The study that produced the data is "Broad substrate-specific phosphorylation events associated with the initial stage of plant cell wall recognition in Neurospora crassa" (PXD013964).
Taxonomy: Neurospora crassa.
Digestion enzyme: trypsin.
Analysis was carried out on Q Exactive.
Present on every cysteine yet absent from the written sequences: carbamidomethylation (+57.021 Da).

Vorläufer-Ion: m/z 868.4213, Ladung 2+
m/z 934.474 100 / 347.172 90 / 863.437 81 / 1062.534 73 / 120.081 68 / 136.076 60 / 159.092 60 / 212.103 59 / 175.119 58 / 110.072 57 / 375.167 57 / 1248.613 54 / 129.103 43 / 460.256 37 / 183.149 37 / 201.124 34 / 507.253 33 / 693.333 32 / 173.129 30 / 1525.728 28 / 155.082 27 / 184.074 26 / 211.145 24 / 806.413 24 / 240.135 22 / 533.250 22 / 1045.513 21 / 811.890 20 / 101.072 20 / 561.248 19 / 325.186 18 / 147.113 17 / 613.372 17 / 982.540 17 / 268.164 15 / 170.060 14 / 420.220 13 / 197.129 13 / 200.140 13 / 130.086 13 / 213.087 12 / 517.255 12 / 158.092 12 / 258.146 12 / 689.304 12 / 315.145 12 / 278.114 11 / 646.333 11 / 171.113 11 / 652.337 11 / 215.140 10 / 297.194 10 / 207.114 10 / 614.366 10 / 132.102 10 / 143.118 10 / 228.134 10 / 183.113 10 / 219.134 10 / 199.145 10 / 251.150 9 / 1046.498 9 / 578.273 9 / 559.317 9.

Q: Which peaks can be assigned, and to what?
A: y1 = 175.119, y4 = 420.220, y5 = 507.253, y6 = 693.333, y7 = 806.413, y8 = 863.437, y9 = 934.474, y10 = 1062.534, y11 = 1248.613, y14 = 1525.728, y15^2+ = 811.890, b2 = 211.145, b3 = 268.164, b4 = 325.186, y1-NH3 = 158.092, y10-NH3 = 1045.513, a2 = 183.149, a4 = 297.194, int. GL-CO = 143.118, int. PG = 155.082, int. GL = 171.113, int. PGG = 212.103, int. GGY = 278.114, int. WQ = 315.145, int. PGGY = 375.167, int. PGGYW = 561.248, int. PGGYWQ = 689.304, immonium Q = 101.072, immonium Y = 136.076, immonium W = 159.092

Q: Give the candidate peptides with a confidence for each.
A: LPGGYWQAGLWSSASR
Conf.: strong

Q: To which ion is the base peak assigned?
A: The signal at m/z 934.474 corresponds to y9, namely the last 9 residues (AGLWSSASR), charge 1+.

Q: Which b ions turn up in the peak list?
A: b2, b3 and b4.

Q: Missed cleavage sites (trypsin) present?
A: None were missed.

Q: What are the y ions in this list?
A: y1, y4, y5, y6, y7, y8, y9, y10, y11, y14 and y15.